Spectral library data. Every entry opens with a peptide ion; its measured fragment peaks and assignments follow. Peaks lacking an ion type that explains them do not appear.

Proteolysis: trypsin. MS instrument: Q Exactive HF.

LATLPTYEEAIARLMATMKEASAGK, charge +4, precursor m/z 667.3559
185.129   834 [b2]
186.123   203 [y2-H2O]
187.144   732 [int TL-CO]
197.129   204 [int TL-H2O]
199.108   404 [int PT]
204.135   288 [y2]
215.140   210 [int TL]
268.166   999 [b3-H2O]
286.176   782 [b3]
362.205   107 [y4]
381.251   244 [b4-H2O]
433.242   215 [y5]
491.215   123 [int PTYE]
562.283   257 [y6]
690.375   139 [y7]
756.718   643 [y21^3]
789.424   132 [y15^2]
824.950   200 [y16^2]
889.469   255 [b8]
922.471   123 [y9]
953.994   248 [y18^2]
993.503   161 [y10]
1035.522   558 [y19^2]
1086.042   304 [y20^2]
1134.578   312 [y21^2]
Confidence: almost certain